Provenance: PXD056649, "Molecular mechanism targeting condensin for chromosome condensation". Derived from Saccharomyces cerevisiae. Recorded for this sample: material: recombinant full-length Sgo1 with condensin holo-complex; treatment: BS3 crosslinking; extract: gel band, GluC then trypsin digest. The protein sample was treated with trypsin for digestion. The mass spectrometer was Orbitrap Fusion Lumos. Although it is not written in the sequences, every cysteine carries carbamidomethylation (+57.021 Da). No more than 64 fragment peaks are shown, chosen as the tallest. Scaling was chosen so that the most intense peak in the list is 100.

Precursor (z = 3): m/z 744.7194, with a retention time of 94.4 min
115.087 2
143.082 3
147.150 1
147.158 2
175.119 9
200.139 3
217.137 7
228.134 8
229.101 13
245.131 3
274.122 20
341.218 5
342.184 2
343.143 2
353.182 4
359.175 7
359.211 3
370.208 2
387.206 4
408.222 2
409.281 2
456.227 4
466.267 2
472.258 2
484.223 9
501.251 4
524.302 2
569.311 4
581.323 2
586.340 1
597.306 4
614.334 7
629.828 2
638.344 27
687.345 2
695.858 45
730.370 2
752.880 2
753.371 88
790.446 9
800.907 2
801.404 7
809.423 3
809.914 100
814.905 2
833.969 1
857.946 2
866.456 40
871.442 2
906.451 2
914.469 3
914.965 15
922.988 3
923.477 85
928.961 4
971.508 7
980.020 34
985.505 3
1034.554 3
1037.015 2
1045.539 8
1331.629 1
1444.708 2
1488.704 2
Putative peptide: AAMLNLIN(+0.98)DNNTRPYILER, 99%
Modifications: deamidation on N8
Formula: C96H158N28O31S
Theoretical neutral mass: 2231.1369 Da
Cleavages seen: 12 of 18
Order taken from the database: T12-R13, P14-E18
Fragment annotation:
- 175.119: y1+
- 790.446: y6+
- 524.302: y8++
- 581.323: y9++
- 638.344: y10++
- 695.858: y11++
- 753.371: y12++
- 809.914: y13++
- 866.456: y14++
- 923.477: y15++
- 980.020: y16++
- 1045.539: y17++
- 143.082: b2+
- 274.122: b3+
- 387.206: b4+
- 501.251: b5+
- 614.334: b6+
- 629.828: y10-NH3++
- 687.345: y11-NH3++
- 1488.704: y12-NH3+
- 800.907: y13-H2O++
- 801.404: y13-NH3++
- 857.946: y14-NH3++
- 914.469: y15-H2O++
- 914.965: y15-NH3++
- 971.508: y16-NH3++
- 484.223: b5-NH3+
- 597.306: b6-NH3+
- 115.087: a2+
- 359.211: a4+
- 586.340: a6+
- 200.139: int(LN-CO)
- 217.137: int(ML-CO)
- 228.134: int(LN)
- 245.131: int(ML)
- 341.218: int(LNL)
- 359.175: int(MLN)
- 472.258: int(MLNL)